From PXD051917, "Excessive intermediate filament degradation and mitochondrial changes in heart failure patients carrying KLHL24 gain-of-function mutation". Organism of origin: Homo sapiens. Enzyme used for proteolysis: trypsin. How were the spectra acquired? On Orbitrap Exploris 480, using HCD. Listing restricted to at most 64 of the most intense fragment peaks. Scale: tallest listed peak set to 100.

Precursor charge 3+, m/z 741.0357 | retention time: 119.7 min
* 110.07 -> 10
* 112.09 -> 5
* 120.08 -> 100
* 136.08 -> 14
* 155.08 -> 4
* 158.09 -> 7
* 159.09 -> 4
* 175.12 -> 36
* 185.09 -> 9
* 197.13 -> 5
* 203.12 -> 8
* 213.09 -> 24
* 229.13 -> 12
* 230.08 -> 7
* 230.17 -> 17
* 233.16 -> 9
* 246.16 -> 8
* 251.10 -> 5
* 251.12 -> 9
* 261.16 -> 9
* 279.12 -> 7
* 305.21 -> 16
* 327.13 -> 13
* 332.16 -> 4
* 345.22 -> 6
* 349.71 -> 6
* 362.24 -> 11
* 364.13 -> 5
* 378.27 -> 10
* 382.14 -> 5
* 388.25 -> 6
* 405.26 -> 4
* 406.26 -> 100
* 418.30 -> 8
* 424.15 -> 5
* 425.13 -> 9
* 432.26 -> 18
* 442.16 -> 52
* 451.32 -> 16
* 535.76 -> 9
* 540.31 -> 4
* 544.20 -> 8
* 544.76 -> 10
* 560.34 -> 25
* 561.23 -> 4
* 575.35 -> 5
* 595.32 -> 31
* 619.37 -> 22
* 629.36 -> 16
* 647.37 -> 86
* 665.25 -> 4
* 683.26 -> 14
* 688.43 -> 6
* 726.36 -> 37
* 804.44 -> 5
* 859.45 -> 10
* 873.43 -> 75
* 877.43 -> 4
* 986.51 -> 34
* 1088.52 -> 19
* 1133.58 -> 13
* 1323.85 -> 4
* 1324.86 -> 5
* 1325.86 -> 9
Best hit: [TMTpro]-TPGSPDNDFLFMYSVAR
Match confidence: almost certain
Other possibilities: none
Mods: a TMTpro tag on the N-terminus; Precursor mass error: +0.3 ppm; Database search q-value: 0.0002; Protein: E3 ubiquitin-protein ligase UBR3 (UBR3, Q6ZT12); Location: 1440-1456; Organism: Homo sapiens; Neutral mass: 2220.085 Da
Interpreted peaks: 112.09 immonium R-17, 120.08 immonium F, 136.08 immonium Y, 155.08 PG internal, 158.09 y1-17, 175.12 y1, 185.09 SP internal, 213.09 PD internal, 229.13 y2-17, 230.08 DN internal, 233.16 FL-28 internal, 246.16 y2, 251.10 YS internal, 251.12 FM-28 internal, 261.16 FL internal, 279.12 FM internal, 305.21 cleaved tag, 327.13 PDN internal, 345.22 y3, 364.13 MYS-18 internal, 378.27 a1, 382.14 MYS internal, 406.26 b1, 432.26 y4, 442.16 PDND internal, 560.34 b3, 595.32 y5, 619.37 a4, 629.36 b4-18, 647.37 b4, 726.36 y6, 859.45 b6, 873.43 y7, 986.51 y8, 1088.52 b8, 1133.58 y9